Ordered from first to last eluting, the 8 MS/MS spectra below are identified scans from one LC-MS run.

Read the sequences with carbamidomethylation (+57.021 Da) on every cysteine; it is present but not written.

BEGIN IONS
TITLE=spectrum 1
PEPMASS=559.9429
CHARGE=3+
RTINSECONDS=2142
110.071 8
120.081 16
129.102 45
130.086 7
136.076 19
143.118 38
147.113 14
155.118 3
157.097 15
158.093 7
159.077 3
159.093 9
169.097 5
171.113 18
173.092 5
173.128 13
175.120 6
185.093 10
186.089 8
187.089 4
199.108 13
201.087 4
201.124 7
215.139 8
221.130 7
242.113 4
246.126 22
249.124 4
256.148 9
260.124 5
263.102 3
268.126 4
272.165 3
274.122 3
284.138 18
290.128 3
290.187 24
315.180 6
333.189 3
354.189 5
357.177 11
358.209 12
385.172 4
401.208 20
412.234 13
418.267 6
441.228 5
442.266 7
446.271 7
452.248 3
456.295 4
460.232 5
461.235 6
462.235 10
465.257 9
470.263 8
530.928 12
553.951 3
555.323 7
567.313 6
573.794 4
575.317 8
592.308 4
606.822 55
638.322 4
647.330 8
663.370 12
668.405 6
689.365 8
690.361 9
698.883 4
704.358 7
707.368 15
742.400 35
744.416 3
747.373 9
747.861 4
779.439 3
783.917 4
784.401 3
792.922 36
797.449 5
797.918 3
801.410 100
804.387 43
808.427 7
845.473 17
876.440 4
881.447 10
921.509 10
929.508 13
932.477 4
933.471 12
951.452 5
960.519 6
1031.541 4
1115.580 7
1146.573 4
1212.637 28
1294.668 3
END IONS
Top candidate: SPAEFDAYELHSAIK (99%)
PTMs: none
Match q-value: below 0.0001
Neutral mass: 1676.807 Da
Peak annotations: 110.071 -> imm H, 120.081 -> imm F, 129.102 -> y1-H2O+, 130.086 -> y1-NH3+, 136.076 -> imm Y, 147.113 -> y1+, 157.097 -> a2+, 185.093 -> b2+, 201.124 -> y4-NH3++, 357.177 -> a4+, 385.172 -> b4+, 418.267 -> y4+, 530.928 -> y14+++, 555.323 -> y5+, 573.794 -> y10++, 638.322 -> y11-H2O++, 647.330 -> y11++, 668.405 -> y6+, 747.373 -> y13++, 779.439 -> y7-H2O+, 797.449 -> y7+, 960.519 -> y8+, 1031.541 -> y9+, 1146.573 -> y10+

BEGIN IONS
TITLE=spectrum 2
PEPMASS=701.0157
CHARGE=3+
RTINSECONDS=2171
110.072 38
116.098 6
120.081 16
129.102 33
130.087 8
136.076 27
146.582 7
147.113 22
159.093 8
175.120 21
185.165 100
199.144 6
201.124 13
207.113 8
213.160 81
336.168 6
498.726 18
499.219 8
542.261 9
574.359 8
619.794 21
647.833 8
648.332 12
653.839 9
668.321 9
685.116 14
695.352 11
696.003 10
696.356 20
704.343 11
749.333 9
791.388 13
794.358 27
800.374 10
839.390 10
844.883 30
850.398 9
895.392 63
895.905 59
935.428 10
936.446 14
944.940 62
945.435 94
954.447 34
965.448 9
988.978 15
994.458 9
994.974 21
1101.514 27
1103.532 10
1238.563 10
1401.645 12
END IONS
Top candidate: IVVTTGEYHFYNCAATVR (90%)
PTMs: only the fixed ones
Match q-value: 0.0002
Neutral mass: 2100.025 Da
Peak annotations: 110.072 -> imm H, 120.081 -> imm F, 136.076 -> imm Y, 175.120 -> y1+, 185.165 -> a2+, 199.144 -> VV internal, 201.124 -> VT internal, 213.160 -> b2+, 542.261 -> y9-H2O++, 619.794 -> y10++, 704.343 -> b12-NH3++, 791.388 -> y7+, 794.358 -> y13++, 844.883 -> y14++, 895.392 -> y15++, 936.446 -> y8-H2O+, 944.940 -> y16++, 945.435 -> y16++ isotope, 954.447 -> y8+, 994.458 -> y17++, 1101.514 -> y9+, 1238.563 -> y10+, 1401.645 -> y11+

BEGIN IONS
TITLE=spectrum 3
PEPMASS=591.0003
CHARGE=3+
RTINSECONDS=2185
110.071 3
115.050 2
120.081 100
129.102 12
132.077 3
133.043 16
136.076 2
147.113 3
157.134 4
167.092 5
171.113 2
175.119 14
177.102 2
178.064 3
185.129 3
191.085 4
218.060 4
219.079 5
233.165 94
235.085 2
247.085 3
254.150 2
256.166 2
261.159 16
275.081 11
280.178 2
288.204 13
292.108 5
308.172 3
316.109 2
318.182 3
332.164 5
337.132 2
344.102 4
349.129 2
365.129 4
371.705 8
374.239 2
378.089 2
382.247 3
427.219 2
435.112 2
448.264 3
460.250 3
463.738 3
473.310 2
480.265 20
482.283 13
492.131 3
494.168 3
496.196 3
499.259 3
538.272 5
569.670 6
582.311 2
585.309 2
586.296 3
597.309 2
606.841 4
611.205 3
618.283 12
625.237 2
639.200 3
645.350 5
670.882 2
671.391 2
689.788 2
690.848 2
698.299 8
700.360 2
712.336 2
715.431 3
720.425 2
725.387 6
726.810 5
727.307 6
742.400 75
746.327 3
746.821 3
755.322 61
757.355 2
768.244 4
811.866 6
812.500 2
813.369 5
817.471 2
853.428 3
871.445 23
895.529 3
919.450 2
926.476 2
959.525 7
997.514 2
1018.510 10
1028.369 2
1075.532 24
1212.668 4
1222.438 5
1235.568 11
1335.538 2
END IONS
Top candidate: M[Oxidation]AIVKPGVPM[Oxidation]EIVLNK (90%)
PTMs: oxidation on M1 and oxidation on M10
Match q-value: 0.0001
Neutral mass: 1769.979 Da
Peak annotations: 129.102 -> y1-H2O+, 147.113 -> y1+, 191.085 -> a2+, 219.079 -> b2+, 261.159 -> y2+, 332.164 -> b3+, 374.239 -> y3+, 448.264 -> y8-CH4SO++, 473.310 -> y4+, 480.265 -> y8++, 569.670 -> prec-CH4SO+++, 606.841 -> y11++, 670.882 -> y12++, 715.431 -> y6+, 720.425 -> y13++, 895.529 -> y8-CH4SO+, 959.525 -> y8+, 1212.668 -> y11+

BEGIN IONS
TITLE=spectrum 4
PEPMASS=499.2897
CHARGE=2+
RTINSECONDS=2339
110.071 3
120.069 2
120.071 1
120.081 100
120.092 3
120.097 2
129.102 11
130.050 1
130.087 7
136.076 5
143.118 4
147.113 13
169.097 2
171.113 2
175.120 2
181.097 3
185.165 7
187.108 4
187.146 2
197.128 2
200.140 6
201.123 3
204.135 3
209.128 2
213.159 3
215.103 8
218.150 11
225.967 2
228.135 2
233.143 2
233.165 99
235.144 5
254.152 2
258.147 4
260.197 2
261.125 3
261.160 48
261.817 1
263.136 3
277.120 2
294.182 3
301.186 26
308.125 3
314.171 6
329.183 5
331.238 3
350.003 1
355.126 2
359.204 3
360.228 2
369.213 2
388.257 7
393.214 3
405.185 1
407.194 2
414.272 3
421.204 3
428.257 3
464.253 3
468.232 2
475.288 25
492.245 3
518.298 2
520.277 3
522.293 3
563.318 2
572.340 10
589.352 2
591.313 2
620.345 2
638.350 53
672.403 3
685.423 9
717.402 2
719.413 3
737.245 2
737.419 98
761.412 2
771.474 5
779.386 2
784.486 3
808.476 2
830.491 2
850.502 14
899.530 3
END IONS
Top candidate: FLVYSGLAK (99%)
PTMs: none
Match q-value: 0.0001
Neutral mass: 996.565 Da
Peak annotations: 120.081 -> imm F, 129.102 -> y1-H2O+, 130.087 -> y1-NH3+, 136.076 -> imm Y, 143.118 -> GL-CO internal, 147.113 -> y1+, 171.113 -> GL internal, 185.165 -> LV-CO internal, 200.140 -> y2-H2O+, 201.123 -> y2-NH3+, 213.159 -> LV internal, 218.150 -> y2+, 233.165 -> a2+, 258.147 -> SGL internal, 261.160 -> b2+, 308.125 -> YSG internal, 329.183 -> SGLA internal, 331.238 -> y3+, 360.228 -> b3+, 369.213 -> y7++, 388.257 -> y4+, 407.194 -> VYSG internal, 475.288 -> y5+, 620.345 -> y6-H2O+, 638.350 -> y6+, 719.413 -> y7-H2O+, 737.419 -> y7+, 850.502 -> y8+
Probably co-isolated: VDVLSAIPGK [z=2] - 204.135 -> y2+, 215.103 -> b2+, 301.186 -> y3+, 314.171 -> b3+, 414.272 -> y4+, 572.340 -> y6+, 685.423 -> y7+

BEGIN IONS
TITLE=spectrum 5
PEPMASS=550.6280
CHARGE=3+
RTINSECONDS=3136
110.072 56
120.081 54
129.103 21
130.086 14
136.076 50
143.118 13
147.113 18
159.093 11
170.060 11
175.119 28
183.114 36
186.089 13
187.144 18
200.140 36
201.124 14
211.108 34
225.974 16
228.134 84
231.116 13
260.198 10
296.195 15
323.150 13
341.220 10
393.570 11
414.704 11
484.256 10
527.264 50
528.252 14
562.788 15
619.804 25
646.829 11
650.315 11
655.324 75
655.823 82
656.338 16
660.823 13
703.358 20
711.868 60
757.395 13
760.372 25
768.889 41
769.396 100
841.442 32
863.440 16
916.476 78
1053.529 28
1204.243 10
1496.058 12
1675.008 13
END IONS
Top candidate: LNIANAHFGFNLYR (90%)
PTMs: none
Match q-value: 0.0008
Neutral mass: 1648.862 Da
Peak annotations: 110.072 -> imm H, 120.081 -> imm F, 136.076 -> imm Y, 175.119 -> y1+, 186.089 -> AN internal, 200.140 -> a2+, 211.108 -> b2-NH3+, 228.134 -> b2+, 341.220 -> b3+, 527.264 -> y8++, 562.788 -> y9++, 619.804 -> y10++, 655.324 -> y11++, 655.823 -> y11++ isotope, 703.358 -> y12-NH3++, 711.868 -> y12++, 760.372 -> y13-NH3++, 768.889 -> y13++, 769.396 -> y6+, 863.440 -> b8-H2O+, 916.476 -> y7+, 1053.529 -> y8+

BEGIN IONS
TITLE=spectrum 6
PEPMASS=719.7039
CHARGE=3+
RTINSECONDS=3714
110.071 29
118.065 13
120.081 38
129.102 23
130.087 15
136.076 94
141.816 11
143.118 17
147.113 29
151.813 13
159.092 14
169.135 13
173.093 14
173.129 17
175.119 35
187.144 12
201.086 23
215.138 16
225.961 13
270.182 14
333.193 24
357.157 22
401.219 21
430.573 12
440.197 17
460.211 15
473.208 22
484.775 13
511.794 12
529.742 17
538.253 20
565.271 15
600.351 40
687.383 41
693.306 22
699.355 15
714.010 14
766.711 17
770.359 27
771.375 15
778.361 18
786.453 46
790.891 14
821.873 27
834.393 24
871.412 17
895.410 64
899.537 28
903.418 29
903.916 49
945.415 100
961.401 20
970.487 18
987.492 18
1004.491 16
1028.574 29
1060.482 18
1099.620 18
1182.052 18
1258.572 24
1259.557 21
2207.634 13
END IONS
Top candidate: SGIHSGDYQLAEIVSPGLWK (90%)
PTMs: none
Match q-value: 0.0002
Neutral mass: 2156.090 Da
Peak annotations: 110.071 -> imm H, 129.102 -> y1-H2O+, 130.087 -> y1-NH3+, 136.076 -> imm Y, 147.113 -> y1+, 159.092 -> imm W, 333.193 -> y2+, 473.208 -> b9++, 565.271 -> b11++, 600.351 -> y5+, 687.383 -> y6+, 786.453 -> y7+, 899.537 -> y8+, 945.415 -> b9+, 1028.574 -> y9+, 1099.620 -> y10+, 1258.572 -> b12+

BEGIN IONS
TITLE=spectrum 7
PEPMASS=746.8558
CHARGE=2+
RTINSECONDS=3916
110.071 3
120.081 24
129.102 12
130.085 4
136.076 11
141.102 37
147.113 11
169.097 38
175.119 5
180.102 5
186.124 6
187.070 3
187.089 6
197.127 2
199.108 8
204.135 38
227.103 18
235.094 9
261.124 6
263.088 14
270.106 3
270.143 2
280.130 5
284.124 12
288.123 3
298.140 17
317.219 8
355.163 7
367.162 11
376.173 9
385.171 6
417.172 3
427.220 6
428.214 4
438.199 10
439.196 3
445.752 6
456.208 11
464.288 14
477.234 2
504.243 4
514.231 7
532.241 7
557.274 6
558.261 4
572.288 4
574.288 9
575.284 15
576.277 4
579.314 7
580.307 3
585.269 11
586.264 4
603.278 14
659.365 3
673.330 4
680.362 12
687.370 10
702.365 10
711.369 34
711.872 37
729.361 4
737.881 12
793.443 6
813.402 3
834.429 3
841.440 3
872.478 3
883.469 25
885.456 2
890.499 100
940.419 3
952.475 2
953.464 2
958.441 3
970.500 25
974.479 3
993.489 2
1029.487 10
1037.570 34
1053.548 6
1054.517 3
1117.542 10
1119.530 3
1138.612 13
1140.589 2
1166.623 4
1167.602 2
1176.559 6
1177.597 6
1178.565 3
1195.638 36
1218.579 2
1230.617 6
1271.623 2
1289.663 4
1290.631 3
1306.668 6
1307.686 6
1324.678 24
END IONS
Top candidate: MMLM[Oxidation]SPLTSYFR (99%)
PTMs: oxidation on M4
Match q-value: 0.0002
Neutral mass: 1491.697 Da
Peak annotations: 120.081 -> imm F, 136.076 -> imm Y, 175.119 -> y1+, 235.094 -> a2+, 263.088 -> b2+, 376.173 -> b3+, 572.288 -> y4+, 673.330 -> y5+, 883.469 -> y7+, 970.500 -> y8+, 1117.542 -> y9+, 1166.623 -> y10-CH4SO+, 1230.617 -> y10+
Probably co-isolated: APEGTFPLTDFIGK [z=2] - 147.113 -> y1+, 169.097 -> b2+, 204.135 -> y2+, 298.140 -> b3+, 317.219 -> y3+, 355.163 -> b4+, 456.208 -> b5+, 464.288 -> y4+, 579.314 -> y5+, 603.278 -> b6+, 680.362 -> y6+, 793.443 -> y7+, 890.499 -> y8+, 1029.487 -> b10+, 1037.570 -> y9+, 1138.612 -> y10+, 1176.559 -> b11+, 1195.638 -> y11+, 1324.678 -> y12+

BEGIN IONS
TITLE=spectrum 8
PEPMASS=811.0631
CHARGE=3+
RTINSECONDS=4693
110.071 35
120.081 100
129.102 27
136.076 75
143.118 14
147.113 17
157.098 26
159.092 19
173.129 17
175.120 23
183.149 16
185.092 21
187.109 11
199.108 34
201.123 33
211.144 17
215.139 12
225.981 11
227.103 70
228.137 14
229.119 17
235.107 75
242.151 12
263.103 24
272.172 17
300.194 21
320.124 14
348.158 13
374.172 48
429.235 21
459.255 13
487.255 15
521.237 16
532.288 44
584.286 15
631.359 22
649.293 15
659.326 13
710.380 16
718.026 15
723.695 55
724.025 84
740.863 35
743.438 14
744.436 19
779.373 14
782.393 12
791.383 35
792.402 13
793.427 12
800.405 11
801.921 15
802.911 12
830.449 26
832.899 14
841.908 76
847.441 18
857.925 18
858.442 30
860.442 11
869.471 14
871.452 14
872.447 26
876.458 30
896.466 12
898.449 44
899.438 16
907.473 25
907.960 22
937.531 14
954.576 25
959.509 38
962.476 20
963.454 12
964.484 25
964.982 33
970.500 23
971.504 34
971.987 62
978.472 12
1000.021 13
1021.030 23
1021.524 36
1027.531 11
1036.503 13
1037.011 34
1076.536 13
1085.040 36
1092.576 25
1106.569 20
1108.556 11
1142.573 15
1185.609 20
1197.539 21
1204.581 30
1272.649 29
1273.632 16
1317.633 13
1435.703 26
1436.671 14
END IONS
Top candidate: DFPEFITTYLNQDHTFLSSR (90%)
PTMs: none
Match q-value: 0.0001
Neutral mass: 2430.167 Da
Peak annotations: 110.071 -> imm H, 120.081 -> imm F, 136.076 -> imm Y, 175.120 -> y1+, 235.107 -> a2+, 263.103 -> b2+, 374.172 -> FPE internal, 487.255 -> PEFI internal, 521.237 -> FPEF internal, 659.326 -> y11++, 710.380 -> y6+, 723.695 -> y18+++, 724.025 -> y18+++ isotope, 740.863 -> y12++, 782.393 -> y13-H2O++, 791.383 -> y13++, 832.899 -> y14-H2O++, 841.908 -> y14++, 847.441 -> y7+, 898.449 -> y15++, 962.476 -> y8+, 963.454 -> y16-NH3++, 971.987 -> y16++, 1036.503 -> y17++, 1076.536 -> y18-NH3++, 1085.040 -> y18++, 1204.581 -> y10+, 1317.633 -> y11+

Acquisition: This one is from Scophthalmus maximus. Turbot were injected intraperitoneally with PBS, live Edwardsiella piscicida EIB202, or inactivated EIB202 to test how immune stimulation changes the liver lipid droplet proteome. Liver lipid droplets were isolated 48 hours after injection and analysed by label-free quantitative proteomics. Recorded for this sample: material: liver lipid droplets; time: 48 hours post-injection; treatment: PBS injection (control). Digested with trypsin. Mass spectrometer: Q Exactive HF. Fragmentation method: HCD.